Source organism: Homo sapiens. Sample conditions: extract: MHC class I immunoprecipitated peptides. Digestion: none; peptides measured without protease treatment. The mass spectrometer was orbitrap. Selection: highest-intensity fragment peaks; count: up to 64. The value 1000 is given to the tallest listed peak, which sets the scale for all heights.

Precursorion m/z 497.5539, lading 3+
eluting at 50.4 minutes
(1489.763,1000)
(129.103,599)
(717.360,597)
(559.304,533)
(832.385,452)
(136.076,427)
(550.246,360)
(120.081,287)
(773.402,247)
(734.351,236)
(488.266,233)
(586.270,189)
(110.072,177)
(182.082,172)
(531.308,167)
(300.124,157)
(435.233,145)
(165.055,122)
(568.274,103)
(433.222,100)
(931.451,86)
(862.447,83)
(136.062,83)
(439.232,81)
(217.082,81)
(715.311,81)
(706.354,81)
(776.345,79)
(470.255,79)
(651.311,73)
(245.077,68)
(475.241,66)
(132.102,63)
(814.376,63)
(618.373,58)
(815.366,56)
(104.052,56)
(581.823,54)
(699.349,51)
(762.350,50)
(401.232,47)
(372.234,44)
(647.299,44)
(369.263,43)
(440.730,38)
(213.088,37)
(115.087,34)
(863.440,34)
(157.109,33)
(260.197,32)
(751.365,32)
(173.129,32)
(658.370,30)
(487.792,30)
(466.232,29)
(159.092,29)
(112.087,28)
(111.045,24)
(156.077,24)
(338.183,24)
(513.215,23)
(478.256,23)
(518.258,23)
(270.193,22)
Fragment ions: 136.076 (Imm-Y); 550.246 (b4); 120.081 (Imm-F); 182.082 (y1); 568.274 (y4); 439.232 (y3); 715.311 (y5); 776.345 (b6); 651.311 (y5-CH4SO); 104.052 (Imm-M); 647.299 (b5); 112.087 (Imm-R-NH3); 338.183 (y2)
Matches:
1. RFMDPEM[Oxidation]ETRY	0.99
Mass error: +4.6 ppm; Bond coverage: 7 of 10; Protein: Adenylate cyclase type 3 (ADCY3, O60266); Organism: Homo sapiens; Order not shown by the fragments: R1-D4